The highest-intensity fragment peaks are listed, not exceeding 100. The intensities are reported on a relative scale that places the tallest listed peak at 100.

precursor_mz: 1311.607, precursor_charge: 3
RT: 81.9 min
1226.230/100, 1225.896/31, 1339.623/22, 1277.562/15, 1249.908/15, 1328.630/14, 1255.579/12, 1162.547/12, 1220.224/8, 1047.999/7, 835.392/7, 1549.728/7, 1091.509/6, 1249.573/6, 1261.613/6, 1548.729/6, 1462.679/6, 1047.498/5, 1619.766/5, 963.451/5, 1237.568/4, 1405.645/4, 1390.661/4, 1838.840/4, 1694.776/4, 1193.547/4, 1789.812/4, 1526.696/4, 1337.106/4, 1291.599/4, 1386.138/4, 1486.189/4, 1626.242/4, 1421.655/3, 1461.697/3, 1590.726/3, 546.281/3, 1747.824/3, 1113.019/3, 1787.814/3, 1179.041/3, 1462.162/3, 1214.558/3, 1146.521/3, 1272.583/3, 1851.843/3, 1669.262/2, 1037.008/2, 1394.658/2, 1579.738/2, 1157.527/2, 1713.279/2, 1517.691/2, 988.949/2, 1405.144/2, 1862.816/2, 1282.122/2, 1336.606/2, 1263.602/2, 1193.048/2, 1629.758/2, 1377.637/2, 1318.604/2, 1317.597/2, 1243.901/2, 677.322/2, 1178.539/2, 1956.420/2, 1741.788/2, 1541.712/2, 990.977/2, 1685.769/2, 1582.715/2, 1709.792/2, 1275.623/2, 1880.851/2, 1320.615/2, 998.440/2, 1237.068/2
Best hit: no reliable match

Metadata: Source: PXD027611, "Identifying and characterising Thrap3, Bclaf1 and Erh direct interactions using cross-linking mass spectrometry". In terms of species, the sample is from Mus musculus. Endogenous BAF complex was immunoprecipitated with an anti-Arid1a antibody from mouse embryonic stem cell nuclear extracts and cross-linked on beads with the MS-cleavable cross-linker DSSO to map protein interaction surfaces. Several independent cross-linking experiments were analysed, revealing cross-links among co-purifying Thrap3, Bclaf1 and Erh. enzyme=trypsin. Spectra from Orbitrap Fusion Lumos, fragmentation method CID.